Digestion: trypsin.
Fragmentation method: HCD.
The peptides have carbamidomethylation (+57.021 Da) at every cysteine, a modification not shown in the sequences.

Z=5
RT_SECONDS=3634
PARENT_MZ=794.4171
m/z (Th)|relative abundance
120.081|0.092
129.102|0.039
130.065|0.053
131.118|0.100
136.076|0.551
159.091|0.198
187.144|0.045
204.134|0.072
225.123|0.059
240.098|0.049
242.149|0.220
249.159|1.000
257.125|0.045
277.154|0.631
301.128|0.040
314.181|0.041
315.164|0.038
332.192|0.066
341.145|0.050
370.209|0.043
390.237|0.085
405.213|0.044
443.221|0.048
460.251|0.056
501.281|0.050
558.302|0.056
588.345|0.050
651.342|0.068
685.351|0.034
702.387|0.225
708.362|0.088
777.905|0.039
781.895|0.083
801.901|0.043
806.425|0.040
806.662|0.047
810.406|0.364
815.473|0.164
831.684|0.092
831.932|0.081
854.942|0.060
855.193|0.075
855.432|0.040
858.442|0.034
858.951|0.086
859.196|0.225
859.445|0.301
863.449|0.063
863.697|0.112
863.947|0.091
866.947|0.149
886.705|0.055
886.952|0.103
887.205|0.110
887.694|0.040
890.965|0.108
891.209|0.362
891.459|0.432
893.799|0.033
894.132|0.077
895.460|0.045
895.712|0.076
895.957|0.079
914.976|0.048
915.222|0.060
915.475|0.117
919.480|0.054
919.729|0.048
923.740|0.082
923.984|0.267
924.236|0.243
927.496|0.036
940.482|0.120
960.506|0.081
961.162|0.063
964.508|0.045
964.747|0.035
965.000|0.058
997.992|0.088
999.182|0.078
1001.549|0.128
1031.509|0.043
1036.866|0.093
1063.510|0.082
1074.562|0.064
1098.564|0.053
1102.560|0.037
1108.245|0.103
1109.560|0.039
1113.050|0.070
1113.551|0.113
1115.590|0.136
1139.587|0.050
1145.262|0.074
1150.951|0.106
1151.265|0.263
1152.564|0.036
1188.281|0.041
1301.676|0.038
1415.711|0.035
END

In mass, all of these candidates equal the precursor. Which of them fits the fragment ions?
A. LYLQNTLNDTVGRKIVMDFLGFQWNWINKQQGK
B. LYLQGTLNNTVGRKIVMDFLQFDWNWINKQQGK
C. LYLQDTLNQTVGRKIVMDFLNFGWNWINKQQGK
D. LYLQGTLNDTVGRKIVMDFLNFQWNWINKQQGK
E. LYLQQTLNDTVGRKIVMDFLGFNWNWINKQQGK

The answer is LYLQQTLNDTVGRKIVMDFLGFNWNWINKQQGK, option E. b and y ions matched to peaks: 16 for A, 15 for B, 23 for C, 15 for D and 28 for E.

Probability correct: 99%
Fragment annotation: imm(F) 120.081, y1-H2O 129.102, imm(Y) 136.076, imm(W) 159.091, y2 204.134, LQ internal 242.149, a2 249.159, QQ internal 257.125, b2 277.154, NW internal 301.128, y3-H2O 314.181, y3-NH3 315.164, y3 332.192, LQQ internal 370.209, b3 390.237, YLQ internal 405.213, y4-NH3 443.221, y4 460.251, y8^2+ 501.281, y9^2+ 558.302, y5 588.345, y10^2+ 651.342, y6 702.387, y11^2+ 708.362, y12^2+ 781.895, y13-NH3^2+ 801.901, y13^2+ 810.406, y7 815.473, y14-NH3^2+ 858.442, y14^2+ 866.947, y22^3+ 893.799, y22^3+ isotope 894.132, y15^2+ 940.482, y24^3+ 960.506, y16^2+ 997.992, y8 1001.549, y26^3+ 1036.866, y17^2+ 1063.510, y27^3+ 1074.562, y9-NH3 1098.564, y28^3+ 1108.245, y18^2+ 1113.050, y18^2+ isotope 1113.551, y9 1115.590, y10 1301.676, y11 1415.711